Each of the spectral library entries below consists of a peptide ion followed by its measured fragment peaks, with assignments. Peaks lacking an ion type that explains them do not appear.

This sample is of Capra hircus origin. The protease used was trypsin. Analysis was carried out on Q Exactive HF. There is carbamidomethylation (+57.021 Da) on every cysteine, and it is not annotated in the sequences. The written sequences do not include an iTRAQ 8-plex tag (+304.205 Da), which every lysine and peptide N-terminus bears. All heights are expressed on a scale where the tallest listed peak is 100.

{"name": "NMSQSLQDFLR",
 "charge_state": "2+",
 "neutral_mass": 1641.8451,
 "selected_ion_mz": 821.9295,
 "ms2": {"101.07": [12, "immonium Q"], "158.09": [17, "y1-NH3"], "175.12": [84, "y1"], "244.09": [11, "int QD"], "271.18": [14, "y2-NH3"], "288.20": [11, "y2"], "391.16": [8, "int QDF"], "418.25": [12, "y3-NH3"], "419.25": [74, "b1"], "435.27": [100, "y3"], "522.30": [13, "a2"], "550.29": [29, "b2"], "637.33": [12, "b3"], "678.36": [12, "y5"], "765.38": [14, "b4"], "791.44": [12, "y6"], "834.41": [11, "b5-H2O"], "852.42": [16, "b5"], "878.47": [21, "y7"], "1006.54": [11, "y8"], "1093.56": [40, "b7"], "1208.59": [15, "b8"], "1224.61": [31, "y10"]}}
Estimated confidence: near certain

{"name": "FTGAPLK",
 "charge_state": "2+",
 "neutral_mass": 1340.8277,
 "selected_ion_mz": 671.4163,
 "ms2": {"305.21": [43, "whole tag"], "424.28": [46, "a1"], "451.32": [98, "y1"], "452.28": [100, "b1"], "535.31": [16, "b2-H2O"], "553.33": [18, "b2"], "564.40": [15, "y2"], "592.34": [19, "b3-H2O"], "610.35": [66, "b3"], "653.39": [57, "a4"], "661.45": [98, "y3"], "681.38": [97, "b4"], "789.51": [20, "y5"], "890.55": [31, "y6"], "891.52": [14, "b6"]}}
Estimated confidence: near certain

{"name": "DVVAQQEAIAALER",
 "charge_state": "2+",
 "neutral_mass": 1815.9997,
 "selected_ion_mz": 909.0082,
 "ms2": {"175.12": [30, "y1"], "420.24": [100, "b1"], "519.31": [27, "b2"], "559.31": [8, "y5"], "618.37": [20, "b3"], "743.43": [8, "y7"], "817.47": [6, "b5"], "1000.53": [9, "y9"], "1128.60": [10, "y10"], "1199.64": [33, "y11"], "1298.69": [17, "y12"], "1397.78": [27, "y13"]}}
Estimated confidence: near certain